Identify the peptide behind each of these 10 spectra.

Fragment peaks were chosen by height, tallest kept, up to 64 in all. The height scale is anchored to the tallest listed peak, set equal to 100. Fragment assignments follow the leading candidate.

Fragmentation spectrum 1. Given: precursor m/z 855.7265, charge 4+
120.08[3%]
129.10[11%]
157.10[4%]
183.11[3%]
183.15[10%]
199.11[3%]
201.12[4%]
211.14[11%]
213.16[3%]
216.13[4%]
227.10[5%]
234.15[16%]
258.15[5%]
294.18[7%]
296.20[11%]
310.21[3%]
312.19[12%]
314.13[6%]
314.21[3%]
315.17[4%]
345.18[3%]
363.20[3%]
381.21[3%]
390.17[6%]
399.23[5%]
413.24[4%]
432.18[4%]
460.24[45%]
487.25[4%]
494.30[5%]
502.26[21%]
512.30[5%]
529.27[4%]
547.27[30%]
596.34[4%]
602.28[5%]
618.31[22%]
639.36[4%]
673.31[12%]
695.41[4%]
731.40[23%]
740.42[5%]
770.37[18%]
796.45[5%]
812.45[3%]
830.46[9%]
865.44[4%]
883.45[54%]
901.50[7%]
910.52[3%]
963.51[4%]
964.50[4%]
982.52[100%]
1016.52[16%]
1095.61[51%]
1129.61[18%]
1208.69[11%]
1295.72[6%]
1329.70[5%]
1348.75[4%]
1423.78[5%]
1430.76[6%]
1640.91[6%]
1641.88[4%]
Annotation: y_2 234.15, y_4 460.24, y_5 547.27, y_6 618.31, y_7 731.40, y_8 830.46, y_9 901.50, y_10 1016.52, y_11 1129.61, y_14 1430.76, y_16 1640.91, b_5 487.25, b_6 602.28, b_7 673.31, b_8 770.37, b_9 883.45, b_10 982.52, b_11 1095.61, b_12 1208.69, b_13 1295.72, b_15 1423.78, y_1-H2O 129.10, y_2-H2O 216.13, y_3-H2O 345.18, y_5-H2O 529.27, y_8-H2O 812.45, b_9-H2O 865.44, b_10-H2O 964.50, b_12-NH3(2+) 596.34, b_13-H2O(2+) 639.36, b_14-H2O 1348.75, internal-GV 157.10, internal-LS-H2O 183.11, internal-PL-CO 183.15, internal-TP 199.11, internal-LS 201.12, internal-PL 211.14, internal-LV 213.16, internal-PE 227.10, internal-GVT 258.15, internal-TPL-H2O 294.18, internal-LLS-H2O 296.20, internal-PLV 310.21, internal-TPL 312.19, internal-SPE 314.13, internal-LLS 314.21, internal-KAD 315.17, internal-PLTS 399.23, internal-PLTSI 512.30
Match: DATKADAPLVLLSAGVGVTPLTSILDAVLASPESK - firm, 99%
Calculated monoisotopic mass: 3418.8811 Da
Neutral mass: 3418.877 Da

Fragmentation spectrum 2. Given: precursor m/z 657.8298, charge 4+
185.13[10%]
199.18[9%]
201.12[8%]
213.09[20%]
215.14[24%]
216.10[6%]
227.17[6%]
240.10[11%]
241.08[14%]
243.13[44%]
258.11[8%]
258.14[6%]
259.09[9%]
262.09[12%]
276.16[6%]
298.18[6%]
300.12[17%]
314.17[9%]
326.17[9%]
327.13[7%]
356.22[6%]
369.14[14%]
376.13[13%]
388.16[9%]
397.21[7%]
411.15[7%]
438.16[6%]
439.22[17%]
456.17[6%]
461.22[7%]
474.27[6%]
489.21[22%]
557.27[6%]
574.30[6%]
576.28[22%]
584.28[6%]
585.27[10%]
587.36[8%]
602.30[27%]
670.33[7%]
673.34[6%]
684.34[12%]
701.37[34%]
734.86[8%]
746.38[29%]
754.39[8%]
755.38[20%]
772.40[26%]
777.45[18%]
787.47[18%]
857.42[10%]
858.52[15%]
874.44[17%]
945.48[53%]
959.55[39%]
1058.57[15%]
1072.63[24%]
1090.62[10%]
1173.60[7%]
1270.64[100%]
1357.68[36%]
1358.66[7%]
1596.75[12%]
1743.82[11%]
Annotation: y_2 276.16, y_3 439.22, y_4 576.28, y_6 746.38, y_7 874.44, y_8 945.48, y_9 1058.57, y_10 1173.60, y_11 1270.64, y_12 1357.68, y_15 1743.82, b_2 262.09, b_3 376.13, b_4 489.21, b_5 602.30, b_6 701.37, b_7 772.40, b_12 1358.66, y_2-H2O 258.14, y_7-NH3 857.42, y_12-H2O(2+) 670.33, y_13-NH3(2+) 734.86, y_14-H2O 1596.75, b_5-H2O 584.28, b_5-NH3 585.27, b_6-NH3 684.34, b_7-H2O 754.39, b_7-NH3 755.38, a_4 461.22, a_5 574.30, internal-AI 185.13, internal-LL-CO 199.18, internal-PD 213.09, internal-IE-CO 215.14, internal-QS 216.10, internal-LL 227.17, internal-EQ-H2O 240.10, internal-EE-H2O 241.08, internal-IE 243.13, internal-EQ 258.11, internal-EE 259.09, internal-SPD 300.12, internal-AIE 314.17, internal-PDI 326.17, internal-C[Carbamidomethyl]NL 388.16, internal-PDIA 397.21
Match: TC[Carbamidomethyl]NLLVAIEEQSPDIAQGLHYEK - firm, 99%
Calculated monoisotopic mass: 2627.2901 Da
Neutral mass: 2627.290 Da

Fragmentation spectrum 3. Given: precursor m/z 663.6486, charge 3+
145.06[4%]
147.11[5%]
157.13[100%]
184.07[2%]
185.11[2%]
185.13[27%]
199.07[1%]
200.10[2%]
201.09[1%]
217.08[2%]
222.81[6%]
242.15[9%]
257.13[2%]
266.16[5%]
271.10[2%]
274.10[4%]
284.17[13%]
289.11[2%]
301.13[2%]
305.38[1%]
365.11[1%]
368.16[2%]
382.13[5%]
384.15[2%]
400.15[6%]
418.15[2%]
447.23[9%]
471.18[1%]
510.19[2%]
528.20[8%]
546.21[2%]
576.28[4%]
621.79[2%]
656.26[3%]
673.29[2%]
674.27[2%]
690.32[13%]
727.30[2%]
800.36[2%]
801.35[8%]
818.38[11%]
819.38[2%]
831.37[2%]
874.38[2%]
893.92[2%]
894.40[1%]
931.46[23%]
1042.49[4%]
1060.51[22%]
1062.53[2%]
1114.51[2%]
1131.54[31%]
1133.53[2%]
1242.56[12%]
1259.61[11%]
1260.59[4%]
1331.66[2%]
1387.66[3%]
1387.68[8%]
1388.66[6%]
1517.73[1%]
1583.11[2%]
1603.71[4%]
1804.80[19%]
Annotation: y_1 147.11, y_2 284.17, y_3 447.23, y_4 576.28, y_5 690.32, y_6 818.38, y_7 931.46, y_8 1060.51, y_9 1131.54, y_10 1259.61, y_12 1387.66, y_17 1804.80, b_2 185.13, b_3 242.15, y_2-H2O 266.16, y_5-NH3 673.29, y_6-H2O 800.36, y_6-NH3 801.35, y_8-H2O 1042.49, y_9-NH3 1114.51, y_10-NH3 1242.56, y_10-NH3(2+) 621.79, y_17-NH3(2+) 894.40, a_2 157.13, internal-GS 145.06, internal-SE-H2O 199.07, internal-AQ 200.10, internal-AE 201.09, internal-SE 217.08, internal-GAQ 257.13, internal-GSE 274.10, internal-GSGS 289.11, internal-YH 301.13, y_12 13C 1388.66
Match: AIGSGSEGAQAELQNEYHK - firm, 99%
Calculated monoisotopic mass: 1987.9235 Da
Protein: Proteasome subunit alpha type (BJF96_g149, A0A444S5Q9)
Position in protein: 170-188
Neutral mass: 1987.924 Da

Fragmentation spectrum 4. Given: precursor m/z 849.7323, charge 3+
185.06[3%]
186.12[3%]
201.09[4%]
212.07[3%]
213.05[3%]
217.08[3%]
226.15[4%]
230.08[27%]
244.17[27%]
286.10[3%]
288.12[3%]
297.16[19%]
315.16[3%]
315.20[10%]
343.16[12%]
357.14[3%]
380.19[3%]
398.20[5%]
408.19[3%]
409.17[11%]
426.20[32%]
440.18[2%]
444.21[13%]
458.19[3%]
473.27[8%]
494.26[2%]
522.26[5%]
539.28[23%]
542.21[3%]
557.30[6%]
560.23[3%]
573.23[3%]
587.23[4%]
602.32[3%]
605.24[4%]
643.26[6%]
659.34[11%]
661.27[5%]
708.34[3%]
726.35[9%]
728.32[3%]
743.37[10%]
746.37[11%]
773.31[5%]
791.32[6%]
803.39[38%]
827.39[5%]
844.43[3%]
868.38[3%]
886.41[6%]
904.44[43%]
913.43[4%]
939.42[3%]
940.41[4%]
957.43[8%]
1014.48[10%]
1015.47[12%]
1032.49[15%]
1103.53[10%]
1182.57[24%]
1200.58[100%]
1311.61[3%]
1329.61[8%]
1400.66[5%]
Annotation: y_2 244.17, y_3 315.20, y_5 473.27, y_6 602.32, y_7 659.34, y_8 746.37, y_9 803.39, y_10 904.44, y_11 1032.49, y_12 1103.53, y_13 1200.58, y_15 1400.66, b_2 230.08, b_3 343.16, b_4 444.21, b_5 557.30, b_6 743.37, y_2-H2O 226.15, y_11-H2O 1014.48, y_11-NH3 1015.47, y_13-H2O 1182.57, y_14-H2O 1311.61, b_2-H2O 212.07, b_2-NH3 213.05, b_4-H2O 426.20, b_5-H2O 539.28, b_6-NH3 726.35, b_7-NH3 827.39, b_8-H2O 913.43, a_3 315.16, internal-EA 201.09, internal-SE 217.08, internal-SEA 288.12, internal-PAQ 297.16, internal-PAQT 398.20
Match: DNLTLWTSSEAEPAQTGSGESAAPK - firm, 99%
Calculated monoisotopic mass: 2546.1773 Da
Protein: 14-3-3 domain-containing protein (BJF96_g4740, A0A444S428)
Position in protein: 225-249
Neutral mass: 2546.175 Da

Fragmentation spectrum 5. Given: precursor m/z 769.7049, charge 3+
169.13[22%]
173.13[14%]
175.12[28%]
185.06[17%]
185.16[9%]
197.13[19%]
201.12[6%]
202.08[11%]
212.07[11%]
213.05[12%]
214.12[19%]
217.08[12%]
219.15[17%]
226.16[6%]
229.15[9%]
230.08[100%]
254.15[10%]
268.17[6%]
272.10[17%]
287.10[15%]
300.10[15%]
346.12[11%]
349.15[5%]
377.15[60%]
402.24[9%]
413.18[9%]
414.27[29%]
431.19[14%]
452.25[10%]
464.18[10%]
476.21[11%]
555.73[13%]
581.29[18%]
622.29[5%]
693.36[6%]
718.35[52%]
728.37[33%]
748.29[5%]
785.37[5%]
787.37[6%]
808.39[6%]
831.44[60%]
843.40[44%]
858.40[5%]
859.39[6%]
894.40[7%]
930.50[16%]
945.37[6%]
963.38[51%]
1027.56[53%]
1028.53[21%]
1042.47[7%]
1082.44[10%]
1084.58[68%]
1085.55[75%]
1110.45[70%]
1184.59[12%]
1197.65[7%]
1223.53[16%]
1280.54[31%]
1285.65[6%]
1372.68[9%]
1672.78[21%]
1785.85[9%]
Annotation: y_4 452.25, y_5 581.29, y_6 718.35, y_7 831.44, y_8 930.50, y_9 1027.56, y_10 1084.58, y_11 1197.65, b_7 748.29, b_9 963.38, b_10 1110.45, b_10(2+) 555.73, b_11 1223.53, b_12 1280.54, b_5-H2O 464.18, b_9-H2O 945.37, internal-GPV 254.15, internal-LGP 268.17
Match: [Gln->pyro-Glu]-QGDPTEHTNFLGPVIHEASFK - firm, 99%
Calculated monoisotopic mass: 2306.0968 Da
Neutral mass: 2306.093 Da

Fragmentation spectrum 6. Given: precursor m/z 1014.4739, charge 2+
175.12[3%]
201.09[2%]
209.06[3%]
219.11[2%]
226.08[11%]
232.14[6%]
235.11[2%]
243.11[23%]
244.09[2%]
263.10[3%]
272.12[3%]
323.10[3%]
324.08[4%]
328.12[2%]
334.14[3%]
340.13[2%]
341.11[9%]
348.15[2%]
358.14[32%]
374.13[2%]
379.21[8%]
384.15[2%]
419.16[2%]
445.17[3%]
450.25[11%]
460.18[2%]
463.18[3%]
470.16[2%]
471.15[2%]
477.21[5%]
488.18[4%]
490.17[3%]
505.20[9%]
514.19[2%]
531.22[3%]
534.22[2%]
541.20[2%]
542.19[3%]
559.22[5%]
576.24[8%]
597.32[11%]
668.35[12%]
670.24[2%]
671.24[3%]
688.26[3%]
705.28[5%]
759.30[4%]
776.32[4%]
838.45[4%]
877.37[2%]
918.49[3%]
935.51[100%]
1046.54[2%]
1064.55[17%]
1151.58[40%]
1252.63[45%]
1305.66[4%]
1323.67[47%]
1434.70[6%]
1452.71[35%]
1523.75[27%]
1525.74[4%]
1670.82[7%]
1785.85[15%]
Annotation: y_1 175.12, y_2 232.14, y_3 379.21, y_4 450.25, y_5 597.32, y_6 668.35, y_8 838.45, y_9 935.51, y_10 1064.55, y_11 1151.58, y_12 1252.63, y_13 1323.67, y_14 1452.71, y_15 1523.75, y_16 1670.82, y_17 1785.85, b_2 243.11, b_3 358.14, b_4 505.20, b_5 576.24, b_6 705.28, b_7 776.32, b_8 877.37, y_9-NH3 918.49, y_10-H2O 1046.54, y_13-H2O 1305.66, y_14-H2O 1434.70, b_2-NH3 226.08, b_3-H2O 340.13, b_3-NH3 341.11, b_4-NH3 488.18, b_5-NH3 559.22, b_6-NH3 688.26, b_7-NH3 759.30, a_4 477.21, internal-AE 201.09, internal-FA 219.11, internal-DF-CO 235.11, internal-QD 244.09, internal-DF 263.10, internal-AEA 272.12, internal-DFA 334.14, internal-FAE 348.15, internal-DFAE 463.18
Match: NQDFAEATSEPGLAFAFGR - firm, 99%
Calculated monoisotopic mass: 2026.9385 Da
Protein: Peptidase A1 domain-containing protein (BJF96_g4159, A0A2J8CLK8)
Position in protein: 168-186
Neutral mass: 2026.933 Da

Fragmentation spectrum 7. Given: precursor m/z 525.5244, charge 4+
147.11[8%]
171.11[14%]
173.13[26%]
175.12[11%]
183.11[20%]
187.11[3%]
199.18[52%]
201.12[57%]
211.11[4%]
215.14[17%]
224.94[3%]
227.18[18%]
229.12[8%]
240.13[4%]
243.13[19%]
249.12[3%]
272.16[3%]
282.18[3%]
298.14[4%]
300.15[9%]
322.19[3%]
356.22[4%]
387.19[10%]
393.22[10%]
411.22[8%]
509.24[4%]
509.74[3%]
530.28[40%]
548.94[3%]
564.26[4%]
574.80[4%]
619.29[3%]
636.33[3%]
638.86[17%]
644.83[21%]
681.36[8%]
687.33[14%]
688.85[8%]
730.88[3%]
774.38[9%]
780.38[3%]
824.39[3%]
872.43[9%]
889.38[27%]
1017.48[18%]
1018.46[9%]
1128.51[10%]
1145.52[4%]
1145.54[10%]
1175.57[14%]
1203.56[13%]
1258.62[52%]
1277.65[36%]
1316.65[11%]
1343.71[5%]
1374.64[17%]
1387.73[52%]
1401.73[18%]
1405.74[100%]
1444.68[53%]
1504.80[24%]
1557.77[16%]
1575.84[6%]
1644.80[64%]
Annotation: y_1 175.12, y_2 322.19, y_3 393.22, y_4 530.28, y_7 889.38, y_8 1017.48, y_8(2+) 509.24, y_9 1145.54, y_10 1258.62, y_11(2+) 687.33, y_12 1444.68, y_13 1557.77, y_14 1644.80, y_14(3+) 548.94, y_15(2+) 872.43, b_2 227.18, b_3 356.22, y_9-NH3 1128.51, y_9-H2O(2+) 564.26, a_2 199.18, internal-SL-CO 173.13, internal-SL-H2O 183.11, internal-VS 187.11, internal-SL 201.12, internal-EV-H2O 211.11, internal-LE-CO 215.14, internal-EV 229.12, internal-LE 243.13, internal-SLA 272.16, internal-LAD 300.15, internal-SLAD 387.19
Match: ILEVSLADLQKDEDHAFR - firm, 99%
Calculated monoisotopic mass: 2098.0695 Da
Protein: Small ribosomal subunit protein eS1 (RPS1, A0A2J8EEL9)
Position in protein: 65-82
Neutral mass: 2098.068 Da

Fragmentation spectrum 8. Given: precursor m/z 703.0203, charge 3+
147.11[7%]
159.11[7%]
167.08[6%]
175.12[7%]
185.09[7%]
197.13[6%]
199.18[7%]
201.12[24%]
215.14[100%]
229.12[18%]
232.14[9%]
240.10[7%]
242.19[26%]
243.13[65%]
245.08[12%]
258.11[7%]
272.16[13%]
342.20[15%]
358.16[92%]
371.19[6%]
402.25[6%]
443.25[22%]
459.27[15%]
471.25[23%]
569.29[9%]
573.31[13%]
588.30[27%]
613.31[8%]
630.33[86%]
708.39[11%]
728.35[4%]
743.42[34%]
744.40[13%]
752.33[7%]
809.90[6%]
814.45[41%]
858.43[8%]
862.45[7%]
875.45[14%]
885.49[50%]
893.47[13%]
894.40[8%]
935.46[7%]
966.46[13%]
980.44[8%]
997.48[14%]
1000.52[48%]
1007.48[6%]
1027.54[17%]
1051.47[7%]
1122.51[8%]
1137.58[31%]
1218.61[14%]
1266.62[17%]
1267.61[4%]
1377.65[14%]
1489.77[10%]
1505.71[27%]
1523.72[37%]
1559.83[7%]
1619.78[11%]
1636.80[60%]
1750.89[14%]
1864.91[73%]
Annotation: y_1 175.12, y_2 232.14, y_4 402.25, y_5 459.27, y_6 573.31, y_7 630.33, y_8 743.42, y_9 814.45, y_10 885.49, y_10(2+) 443.25, y_11 1000.52, y_12 1137.58, y_12(2+) 569.29, y_13 1266.62, y_15 1523.72, y_16 1636.80, y_17(2+) 875.45, y_18 1864.91, y_19(2+) 997.48, b_2 243.13, b_3 358.16, b_4 471.25, y_7-NH3 613.31, y_14-NH3 1377.65, y_15-H2O 1505.71, y_16-NH3 1619.78, y_16-H2O(2+) 809.90, a_2 215.14, internal-DI-CO 201.12, internal-DI 229.12, internal-EQ-H2O 240.10, internal-ED 245.08, internal-EQ 258.11, internal-DII 342.20, internal-IEQ 371.19
Match: IEDIIEQEHDAALGNGGLGR - firm, 99%
Calculated monoisotopic mass: 2106.0342 Da
Neutral mass: 2106.039 Da

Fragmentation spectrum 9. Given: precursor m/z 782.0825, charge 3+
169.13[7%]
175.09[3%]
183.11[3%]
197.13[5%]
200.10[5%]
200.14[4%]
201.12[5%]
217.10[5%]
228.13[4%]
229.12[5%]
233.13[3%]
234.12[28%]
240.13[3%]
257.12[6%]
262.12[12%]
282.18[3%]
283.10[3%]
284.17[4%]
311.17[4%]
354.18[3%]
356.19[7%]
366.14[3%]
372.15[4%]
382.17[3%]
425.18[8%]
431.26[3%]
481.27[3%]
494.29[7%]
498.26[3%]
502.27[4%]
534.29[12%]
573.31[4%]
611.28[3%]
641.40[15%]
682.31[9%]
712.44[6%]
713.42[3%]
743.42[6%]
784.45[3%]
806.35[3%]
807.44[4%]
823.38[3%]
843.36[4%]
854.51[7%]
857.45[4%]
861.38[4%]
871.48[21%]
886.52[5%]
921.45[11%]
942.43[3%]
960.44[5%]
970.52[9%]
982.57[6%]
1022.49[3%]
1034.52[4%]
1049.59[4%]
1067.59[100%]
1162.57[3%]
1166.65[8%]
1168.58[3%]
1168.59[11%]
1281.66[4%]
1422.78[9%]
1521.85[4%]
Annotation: y_2 284.17, y_4 502.27, y_5 573.31, y_7 743.42, y_9 871.48, y_11 1067.59, y_12 1166.65, y_15 1422.78, y_16 1521.85, b_2 262.12, b_3 425.18, b_8 823.38, b_8-NH3 806.35, a_2 234.12, internal-VP-CO 169.13, internal-VP 197.13, internal-AQ 200.10, internal-QV-CO 200.14, internal-QV 228.13, internal-GAQ 257.12, internal-VGAQ 356.19
Match: NFYGGNGIVGAQVPVGAGLAFAHK - good, 90%
Calculated monoisotopic mass: 2343.2124 Da
Protein: Pyruvate dehydrogenase E1 component subunit alpha (BJF96_g4570, A0A2J8CZL4)
Position in protein: 176-199
Neutral mass: 2343.226 Da

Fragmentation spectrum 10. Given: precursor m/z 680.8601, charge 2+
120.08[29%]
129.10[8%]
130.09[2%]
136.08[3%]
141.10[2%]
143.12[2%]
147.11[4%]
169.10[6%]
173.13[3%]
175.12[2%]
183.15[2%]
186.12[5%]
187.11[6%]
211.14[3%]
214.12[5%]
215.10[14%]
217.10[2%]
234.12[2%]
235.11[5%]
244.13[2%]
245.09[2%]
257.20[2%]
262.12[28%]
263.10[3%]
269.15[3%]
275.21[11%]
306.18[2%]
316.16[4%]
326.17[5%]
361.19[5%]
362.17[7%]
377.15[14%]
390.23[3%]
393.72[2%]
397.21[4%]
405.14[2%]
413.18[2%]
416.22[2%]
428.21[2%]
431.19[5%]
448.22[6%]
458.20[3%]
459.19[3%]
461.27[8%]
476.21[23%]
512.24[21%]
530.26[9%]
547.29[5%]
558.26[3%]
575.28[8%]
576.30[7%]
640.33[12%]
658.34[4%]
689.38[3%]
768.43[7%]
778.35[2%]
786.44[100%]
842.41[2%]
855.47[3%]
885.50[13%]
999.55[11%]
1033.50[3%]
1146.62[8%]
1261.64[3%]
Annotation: y_1 147.11, y_2 275.21, y_3 390.23, y_4 461.27, y_5 576.30, y_6 689.38, y_7 786.44, y_7(2+) 393.72, y_8 885.50, y_9 999.55, y_10 1146.62, y_11 1261.64, b_2 215.10, b_3 362.17, b_4 476.21, b_5 575.28, y_1-H2O 129.10, y_1-NH3 130.09, y_2-H2O 257.20, y_7-H2O 768.43, b_4-H2O 458.20, b_4-NH3 459.19, b_5-NH3 558.26, a_2 187.11, a_4 448.22, a_5 547.29, internal-PL-CO 183.15, internal-NV-CO 186.12, internal-PL 211.14, internal-NV 214.12, internal-FN-CO 234.12, internal-DK 244.13, internal-FN 262.12, internal-PLD 326.17, internal-FNV 361.19, internal-DFN 377.15, internal-PLDA 397.21, internal-PLDAD 512.24, internal-PLDADK 640.33, F immonium 120.08
Match: VDFNVPLDADKK - firm, 99%
Calculated monoisotopic mass: 1359.7034 Da
Neutral mass: 1359.706 Da

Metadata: The sample is from Verticillium dahliae JR2. Proteolysis was carried out with trypsin. Acquisition instrument: Q Exactive HF. Where isotope peaks gave a fragment's charge, it was converted to its singly charged m/z.